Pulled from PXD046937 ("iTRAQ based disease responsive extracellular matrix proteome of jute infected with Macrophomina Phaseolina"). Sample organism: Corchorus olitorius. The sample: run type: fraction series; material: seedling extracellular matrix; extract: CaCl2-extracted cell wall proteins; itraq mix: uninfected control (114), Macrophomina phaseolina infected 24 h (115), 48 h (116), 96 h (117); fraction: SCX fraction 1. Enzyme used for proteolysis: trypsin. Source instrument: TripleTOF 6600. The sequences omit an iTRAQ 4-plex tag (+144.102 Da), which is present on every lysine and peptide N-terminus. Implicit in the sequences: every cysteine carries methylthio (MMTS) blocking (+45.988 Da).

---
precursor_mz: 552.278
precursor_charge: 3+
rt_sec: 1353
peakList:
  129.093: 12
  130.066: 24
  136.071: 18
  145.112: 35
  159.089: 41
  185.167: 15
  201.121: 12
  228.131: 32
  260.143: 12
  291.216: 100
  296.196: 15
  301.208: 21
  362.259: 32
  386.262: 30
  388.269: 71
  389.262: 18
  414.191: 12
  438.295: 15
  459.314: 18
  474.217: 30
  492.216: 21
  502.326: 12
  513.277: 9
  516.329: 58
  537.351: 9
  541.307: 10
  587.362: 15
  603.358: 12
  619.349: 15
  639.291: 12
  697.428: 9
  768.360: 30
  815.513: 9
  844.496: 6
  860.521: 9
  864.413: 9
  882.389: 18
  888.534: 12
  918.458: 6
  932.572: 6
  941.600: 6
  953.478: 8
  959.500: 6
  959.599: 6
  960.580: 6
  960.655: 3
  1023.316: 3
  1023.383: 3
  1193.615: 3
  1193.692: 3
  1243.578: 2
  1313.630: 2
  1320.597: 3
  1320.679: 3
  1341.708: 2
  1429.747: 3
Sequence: DMTFENWAGPAK
Posterior probability: 99%
Mods: only the fixed ones
Molecular formula: C69[13C]6H111N17[15N]2O21S
Calculated monoisotopic mass: 1653.8065 Da
Share of listed intensity explained: 36%
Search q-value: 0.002
Species: Corchorus olitorius
What each peak is:
  159.089 imm. W
  291.216 y1
  362.259 y2
  474.217 b3-H2O
  492.216 b3
  516.329 y4
  587.362 y5
  639.291 b4
  882.389 b6